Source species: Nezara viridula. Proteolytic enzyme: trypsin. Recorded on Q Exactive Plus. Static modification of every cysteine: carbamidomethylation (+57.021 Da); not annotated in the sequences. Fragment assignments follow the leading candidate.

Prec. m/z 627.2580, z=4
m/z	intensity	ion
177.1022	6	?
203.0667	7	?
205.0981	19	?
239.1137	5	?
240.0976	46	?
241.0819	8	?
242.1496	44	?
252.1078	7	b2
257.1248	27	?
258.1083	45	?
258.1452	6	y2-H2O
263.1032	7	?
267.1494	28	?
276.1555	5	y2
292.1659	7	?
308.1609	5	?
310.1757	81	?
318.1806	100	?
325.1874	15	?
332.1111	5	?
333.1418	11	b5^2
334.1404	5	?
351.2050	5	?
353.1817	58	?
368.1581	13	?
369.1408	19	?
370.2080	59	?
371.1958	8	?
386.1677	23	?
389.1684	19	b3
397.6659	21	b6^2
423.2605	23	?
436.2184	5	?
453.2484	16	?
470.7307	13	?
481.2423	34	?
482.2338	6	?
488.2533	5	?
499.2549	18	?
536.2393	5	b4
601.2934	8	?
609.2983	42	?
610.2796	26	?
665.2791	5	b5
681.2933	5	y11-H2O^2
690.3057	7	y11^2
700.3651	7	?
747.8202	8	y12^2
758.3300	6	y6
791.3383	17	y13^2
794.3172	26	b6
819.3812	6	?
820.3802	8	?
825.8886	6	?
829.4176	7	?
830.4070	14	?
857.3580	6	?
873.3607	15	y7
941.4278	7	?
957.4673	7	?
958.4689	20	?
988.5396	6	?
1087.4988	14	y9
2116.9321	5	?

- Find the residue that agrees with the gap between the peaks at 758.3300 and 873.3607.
  The residue matching the gap of 115.0307 is aspartate (D), residue mass 115.0269.

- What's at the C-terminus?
  K, lysine.

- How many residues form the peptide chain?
  Its length is 20 residues.

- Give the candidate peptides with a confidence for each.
    NHHFEEMSDEYTLDHTDEEK, probability 0.99

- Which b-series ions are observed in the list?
  b2, b3, b4, b5 and b6.

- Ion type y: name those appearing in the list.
  y2, y6, y7, y9, y11, y12 and y13.

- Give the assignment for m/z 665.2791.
  The ion b5 accounts for m/z 665.2791: the first 5 residues (NHHFE), charge 1+.

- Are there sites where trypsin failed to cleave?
  None present.